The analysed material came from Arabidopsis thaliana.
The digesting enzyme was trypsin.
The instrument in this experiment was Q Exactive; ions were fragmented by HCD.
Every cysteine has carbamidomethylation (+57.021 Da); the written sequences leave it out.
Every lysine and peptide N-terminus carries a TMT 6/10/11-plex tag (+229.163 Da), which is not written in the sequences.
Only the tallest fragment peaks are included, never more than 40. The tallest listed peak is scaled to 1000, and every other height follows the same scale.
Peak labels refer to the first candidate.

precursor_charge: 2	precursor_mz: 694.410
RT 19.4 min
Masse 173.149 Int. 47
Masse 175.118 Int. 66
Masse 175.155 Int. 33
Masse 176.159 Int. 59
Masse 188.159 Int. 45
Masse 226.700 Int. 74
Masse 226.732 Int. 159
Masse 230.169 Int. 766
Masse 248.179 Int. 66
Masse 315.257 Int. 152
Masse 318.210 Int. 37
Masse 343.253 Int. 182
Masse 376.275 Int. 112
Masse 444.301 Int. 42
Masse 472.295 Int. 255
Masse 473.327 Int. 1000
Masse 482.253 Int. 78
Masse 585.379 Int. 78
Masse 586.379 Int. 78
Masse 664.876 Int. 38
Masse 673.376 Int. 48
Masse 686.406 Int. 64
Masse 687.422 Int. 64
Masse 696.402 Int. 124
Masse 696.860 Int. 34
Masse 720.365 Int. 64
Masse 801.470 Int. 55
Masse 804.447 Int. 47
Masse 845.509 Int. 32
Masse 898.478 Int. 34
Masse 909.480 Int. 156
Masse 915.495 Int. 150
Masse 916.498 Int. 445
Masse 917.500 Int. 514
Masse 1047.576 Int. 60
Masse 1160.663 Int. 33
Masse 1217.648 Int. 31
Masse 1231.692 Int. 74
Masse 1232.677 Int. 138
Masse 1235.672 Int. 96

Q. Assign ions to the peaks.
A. {"376.28": "y1 +K", "473.33": "y2 +P", "343.25": "b1 +I", "472.30": "b2 +E", "585.38": "b3 +I", "915.50": "b6 +TND", "315.26": "a1", "444.30": "a2", "230.17": "intact tag"}

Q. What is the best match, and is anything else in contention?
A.
1) IEITNDPK (confident)